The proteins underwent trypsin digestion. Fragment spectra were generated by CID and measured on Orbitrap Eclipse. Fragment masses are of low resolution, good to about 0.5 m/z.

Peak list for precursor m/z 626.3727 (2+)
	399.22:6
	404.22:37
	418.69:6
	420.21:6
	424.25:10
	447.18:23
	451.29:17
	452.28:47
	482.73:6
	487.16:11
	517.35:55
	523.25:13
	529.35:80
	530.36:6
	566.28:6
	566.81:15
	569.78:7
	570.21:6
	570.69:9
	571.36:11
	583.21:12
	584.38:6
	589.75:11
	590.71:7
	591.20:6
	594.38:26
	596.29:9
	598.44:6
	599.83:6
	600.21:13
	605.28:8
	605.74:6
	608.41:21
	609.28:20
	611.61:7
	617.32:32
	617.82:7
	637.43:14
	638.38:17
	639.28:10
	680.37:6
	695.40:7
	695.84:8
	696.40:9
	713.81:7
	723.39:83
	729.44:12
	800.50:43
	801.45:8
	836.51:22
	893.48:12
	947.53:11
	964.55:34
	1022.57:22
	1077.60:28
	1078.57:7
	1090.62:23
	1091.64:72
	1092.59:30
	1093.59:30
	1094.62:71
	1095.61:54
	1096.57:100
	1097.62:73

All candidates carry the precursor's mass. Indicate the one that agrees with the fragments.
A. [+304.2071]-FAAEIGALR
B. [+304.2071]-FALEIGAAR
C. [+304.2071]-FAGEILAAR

A, which is [+304.2071]-FAAEIGALR. Ion matches (b and y): 11 for A, 6 for B and 5 for C.

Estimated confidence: 0.99
Assignments:
y4-NH3 399.22
a1 424.25
b1 452.28
b2 523.25
y5 529.35
y5+i 530.36
a3 566.28
b3 594.38
precursor-H2O²⁺ 617.32
a4 695.40
b4 723.39
y7 729.44
y8 800.50
y8+i 801.45
b5 836.51
b6 893.48
b7 964.55
b8 1077.60
b8+i 1078.57